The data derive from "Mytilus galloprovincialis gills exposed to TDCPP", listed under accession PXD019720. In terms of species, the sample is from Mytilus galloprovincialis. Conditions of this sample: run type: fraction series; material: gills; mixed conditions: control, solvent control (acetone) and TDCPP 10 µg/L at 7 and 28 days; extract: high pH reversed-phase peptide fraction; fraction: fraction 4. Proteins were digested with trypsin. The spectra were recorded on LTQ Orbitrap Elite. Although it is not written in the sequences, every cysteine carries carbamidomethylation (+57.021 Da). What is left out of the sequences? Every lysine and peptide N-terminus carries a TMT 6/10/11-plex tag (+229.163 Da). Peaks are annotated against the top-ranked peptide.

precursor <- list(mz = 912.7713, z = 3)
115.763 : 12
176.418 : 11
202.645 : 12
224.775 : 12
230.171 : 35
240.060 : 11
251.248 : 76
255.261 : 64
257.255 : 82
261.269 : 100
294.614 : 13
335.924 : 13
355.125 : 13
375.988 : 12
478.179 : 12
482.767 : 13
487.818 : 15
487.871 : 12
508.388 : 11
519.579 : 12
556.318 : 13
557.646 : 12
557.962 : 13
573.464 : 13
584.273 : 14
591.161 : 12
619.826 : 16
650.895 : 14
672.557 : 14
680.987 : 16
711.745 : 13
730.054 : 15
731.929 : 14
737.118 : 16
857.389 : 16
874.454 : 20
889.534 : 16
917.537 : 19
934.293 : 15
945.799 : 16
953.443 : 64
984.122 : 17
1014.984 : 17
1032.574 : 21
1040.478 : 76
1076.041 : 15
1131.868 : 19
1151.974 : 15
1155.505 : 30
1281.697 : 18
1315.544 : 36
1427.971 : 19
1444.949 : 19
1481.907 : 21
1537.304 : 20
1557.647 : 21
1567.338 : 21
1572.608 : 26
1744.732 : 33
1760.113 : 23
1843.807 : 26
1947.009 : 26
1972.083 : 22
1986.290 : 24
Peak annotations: 953.443 -> y8, 1040.478 -> y9, 1155.505 -> y10, 1315.544 -> y11, 1557.647 -> y13, 917.537 -> b4, 1032.574 -> b5, 230.171 -> whole tag
ID: KSENDFELCDSPTGSYSWR - very likely, 90%
Chemical formula: C113[13C]8H180N28[15N]2O40S | Calculated monoisotopic mass: 2735.2903 Da | Precursor error: +0.7 ppm | Explained intensity: 21% | Taxon: Mytilus galloprovincialis | Precursor neutral mass: 2735.292 Da | Order not shown by the fragments: K1-N4, E7-L8, P12-R19